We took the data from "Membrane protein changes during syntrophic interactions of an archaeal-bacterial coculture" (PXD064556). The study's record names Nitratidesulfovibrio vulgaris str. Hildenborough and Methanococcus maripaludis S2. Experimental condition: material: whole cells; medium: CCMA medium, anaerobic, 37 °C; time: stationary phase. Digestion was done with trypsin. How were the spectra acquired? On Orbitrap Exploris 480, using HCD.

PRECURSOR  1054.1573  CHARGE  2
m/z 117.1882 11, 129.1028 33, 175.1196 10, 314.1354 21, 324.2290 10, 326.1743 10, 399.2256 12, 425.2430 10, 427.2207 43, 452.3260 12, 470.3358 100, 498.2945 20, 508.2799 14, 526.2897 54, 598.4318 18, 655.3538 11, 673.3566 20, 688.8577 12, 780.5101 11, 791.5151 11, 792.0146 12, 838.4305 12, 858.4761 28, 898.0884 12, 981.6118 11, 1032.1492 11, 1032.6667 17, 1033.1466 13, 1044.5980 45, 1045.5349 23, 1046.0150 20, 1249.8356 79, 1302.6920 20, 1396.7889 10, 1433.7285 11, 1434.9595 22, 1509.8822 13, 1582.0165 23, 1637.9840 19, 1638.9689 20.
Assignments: 129.1028 y1-18 | 314.1354 b3 | 324.2290 internal PLL | 326.1743 internal PDL | 399.2256 a4 | 425.2430 internal PDLV | 427.2207 b4 | 452.3260 y4-18 | 470.3358 y4 | 498.2945 a5 | 508.2799 b5-18 | 526.2897 b5 | 598.4318 y5 | 655.3538 b6-18 | 673.3566 b6 | 791.5151 y14^2 | 792.0146 y14^2 iso1 | 858.4761 b8 | 1249.8356 y11 | 1396.7889 b13 | 1434.9595 y13 | 1509.8822 b14 | 1582.0165 y14 | 1637.9840 b15
Best candidate: TPDLVFGKPNTILLKPLLK 0.90
Molecular formula: C101H171N23O25 | Monoisotopic mass: 2106.2816 Da | Explained intensity: 70% | Bond coverage: 8 of 18 | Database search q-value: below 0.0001 | Taxon: Nitratidesulfovibrio vulgaris